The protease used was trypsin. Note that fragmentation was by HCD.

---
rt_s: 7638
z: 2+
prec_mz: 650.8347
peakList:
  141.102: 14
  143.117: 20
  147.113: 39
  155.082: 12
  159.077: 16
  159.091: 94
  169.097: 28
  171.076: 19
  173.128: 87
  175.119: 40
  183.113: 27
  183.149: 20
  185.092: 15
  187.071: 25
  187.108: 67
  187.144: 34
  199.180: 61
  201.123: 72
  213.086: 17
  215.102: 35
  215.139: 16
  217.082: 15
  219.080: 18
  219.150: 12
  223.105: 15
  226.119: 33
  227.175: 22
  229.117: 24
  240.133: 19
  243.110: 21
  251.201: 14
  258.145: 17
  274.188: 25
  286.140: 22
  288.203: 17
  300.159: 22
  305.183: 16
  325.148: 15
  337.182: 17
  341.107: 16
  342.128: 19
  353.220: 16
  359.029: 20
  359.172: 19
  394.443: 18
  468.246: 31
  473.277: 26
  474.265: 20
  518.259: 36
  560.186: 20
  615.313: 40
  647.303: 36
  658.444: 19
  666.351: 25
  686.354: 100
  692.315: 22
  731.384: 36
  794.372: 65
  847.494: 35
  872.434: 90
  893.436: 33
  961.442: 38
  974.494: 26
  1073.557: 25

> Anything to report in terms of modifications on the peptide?
No modification to report.

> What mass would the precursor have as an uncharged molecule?
1299.655 Da, from (m/z − 1.00728) × 2.

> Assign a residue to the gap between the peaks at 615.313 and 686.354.
Delta = 71.041; match: alanine (A) (residue mass 71.037).

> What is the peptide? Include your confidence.
1) VDLTWAFYSAK | 99%

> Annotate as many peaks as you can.
147.113,y1
159.091,Imm-W
187.108,a2
201.123,y2-NH3
215.102,b2
305.183,y3
359.172,internal TWA
468.246,y4
615.313,b5
686.354,b6
872.434,y7

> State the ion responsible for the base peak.
The peak at m/z 686.354 belongs to b6, i.e. the first 6 residues (VDLTWA), charge 1+.

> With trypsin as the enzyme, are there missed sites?
No site was missed.

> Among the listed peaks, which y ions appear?
y1, y3, y4 and y7.

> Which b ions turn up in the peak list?
b2, b5 and b6.